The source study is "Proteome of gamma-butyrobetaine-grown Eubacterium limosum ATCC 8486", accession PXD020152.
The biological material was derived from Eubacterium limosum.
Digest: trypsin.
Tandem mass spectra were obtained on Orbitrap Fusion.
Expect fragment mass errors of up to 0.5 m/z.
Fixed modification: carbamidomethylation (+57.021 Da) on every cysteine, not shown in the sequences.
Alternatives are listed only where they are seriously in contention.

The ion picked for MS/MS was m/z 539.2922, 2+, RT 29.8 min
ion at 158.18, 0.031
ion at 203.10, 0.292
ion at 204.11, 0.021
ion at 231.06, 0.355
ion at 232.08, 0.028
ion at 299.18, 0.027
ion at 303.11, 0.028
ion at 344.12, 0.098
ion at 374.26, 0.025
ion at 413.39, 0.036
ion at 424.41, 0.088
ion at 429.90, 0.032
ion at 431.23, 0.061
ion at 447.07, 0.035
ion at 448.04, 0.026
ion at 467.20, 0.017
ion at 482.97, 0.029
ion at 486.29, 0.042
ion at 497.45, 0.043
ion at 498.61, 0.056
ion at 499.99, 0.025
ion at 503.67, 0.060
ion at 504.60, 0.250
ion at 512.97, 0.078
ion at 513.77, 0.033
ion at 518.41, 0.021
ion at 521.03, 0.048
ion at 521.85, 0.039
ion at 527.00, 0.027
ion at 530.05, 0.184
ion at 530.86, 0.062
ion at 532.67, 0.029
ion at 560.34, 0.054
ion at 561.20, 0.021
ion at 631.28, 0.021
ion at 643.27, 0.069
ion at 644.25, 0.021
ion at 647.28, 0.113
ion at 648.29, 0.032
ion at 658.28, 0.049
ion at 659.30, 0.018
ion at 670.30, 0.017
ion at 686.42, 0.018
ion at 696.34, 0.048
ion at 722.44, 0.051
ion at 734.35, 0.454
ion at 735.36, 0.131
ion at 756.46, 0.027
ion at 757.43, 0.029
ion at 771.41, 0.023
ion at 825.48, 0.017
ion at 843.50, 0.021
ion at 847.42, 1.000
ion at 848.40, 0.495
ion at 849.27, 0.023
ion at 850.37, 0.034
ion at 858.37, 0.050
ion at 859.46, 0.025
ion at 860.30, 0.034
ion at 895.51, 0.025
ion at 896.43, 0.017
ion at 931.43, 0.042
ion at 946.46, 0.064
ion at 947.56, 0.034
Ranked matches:
1) MVISSWAGVK [almost certain]
Mods: none
Chemical formula: C49H80N12O13S
Theoretical neutral mass: 1076.5689 Da
Precursor mass error: +0.9 ppm
Intensity explained: 67%
Annotation: 847.42 = y8, 848.40 = y8 isotope, 734.35 = y7, 231.06 = b2, 203.10 = a2, 530.05 = precursor-H2O++, 735.36 = y7 isotope, 647.28 = y6, 344.12 = b3, 424.41 = y8++, 946.46 = y9, 431.23 = b4, 560.34 = y5, 931.43 = b9, 947.56 = y9 isotope, 648.29 = y6 isotope, 303.11 = y3, 374.26 = y4, 561.20 = y5 isotope